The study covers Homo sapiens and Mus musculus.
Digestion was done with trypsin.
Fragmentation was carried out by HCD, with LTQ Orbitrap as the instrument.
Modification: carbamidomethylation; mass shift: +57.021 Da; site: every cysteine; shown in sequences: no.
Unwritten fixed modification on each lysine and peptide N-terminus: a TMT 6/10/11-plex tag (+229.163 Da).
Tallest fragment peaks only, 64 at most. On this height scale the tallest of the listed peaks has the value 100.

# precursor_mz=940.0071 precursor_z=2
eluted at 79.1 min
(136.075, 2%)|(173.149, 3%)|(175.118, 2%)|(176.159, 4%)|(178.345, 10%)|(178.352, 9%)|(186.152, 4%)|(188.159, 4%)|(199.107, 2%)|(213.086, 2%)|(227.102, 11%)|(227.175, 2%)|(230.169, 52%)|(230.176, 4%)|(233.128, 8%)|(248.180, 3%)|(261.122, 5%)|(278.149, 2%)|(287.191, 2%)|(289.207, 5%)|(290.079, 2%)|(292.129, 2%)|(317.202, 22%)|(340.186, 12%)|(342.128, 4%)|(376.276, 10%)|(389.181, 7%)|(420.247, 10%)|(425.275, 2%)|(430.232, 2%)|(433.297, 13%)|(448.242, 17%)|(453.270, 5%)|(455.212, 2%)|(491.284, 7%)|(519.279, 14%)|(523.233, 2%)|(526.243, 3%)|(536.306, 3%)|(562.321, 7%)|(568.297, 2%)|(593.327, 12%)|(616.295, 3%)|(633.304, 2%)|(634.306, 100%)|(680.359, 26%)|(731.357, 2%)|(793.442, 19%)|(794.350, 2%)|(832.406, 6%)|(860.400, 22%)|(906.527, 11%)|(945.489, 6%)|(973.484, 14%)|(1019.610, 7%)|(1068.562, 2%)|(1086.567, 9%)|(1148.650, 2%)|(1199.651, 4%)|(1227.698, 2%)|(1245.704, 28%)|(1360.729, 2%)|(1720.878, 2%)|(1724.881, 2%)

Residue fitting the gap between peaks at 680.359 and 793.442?
The gap is 113.083, which matches leucine or isoleucine (L/I), residue mass 113.084.

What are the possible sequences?
SMADPELLLSCGK (prob. 99%)

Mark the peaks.
- y1, 376.276
- y2, 433.297
- y3, 593.327
- y4, 680.359
- y5, 793.442
- y6, 906.527
- y7, 1019.610
- y8, 1148.650
- y9, 1245.704
- y10, 1360.729
- b1, 317.202
- b2, 448.242
- b3, 519.279
- b4, 634.306
- b5, 731.357
- b6, 860.400
- b7, 973.484
- b8, 1086.567
- b9, 1199.651
- y9-H2O, 1227.698
- b2-H2O, 430.232
- b4-H2O, 616.295
- b8-H2O, 1068.562
- a1, 289.207
- a2, 420.247
- a3, 491.284
- a6, 832.406
- a7, 945.489
- internal PE-CO, 199.107
- internal DP, 213.086
- internal PE, 227.102
- internal LL, 227.175
- internal PEL, 340.186
- internal DPE, 342.128
- internal PELL, 453.270
- internal DPEL, 455.212
- tag ion, 230.169

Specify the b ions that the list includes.
b1, b2, b3, b4, b5, b6, b7, b8 and b9.

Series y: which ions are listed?
y1, y2, y3, y4, y5, y6, y7, y8, y9 and y10.

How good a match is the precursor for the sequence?
Error 0.0 ppm vs. calculated m/z 940.0071.

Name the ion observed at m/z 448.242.
m/z 448.242 is due to b2, that is, the first 2 residues (SM), charge 1+.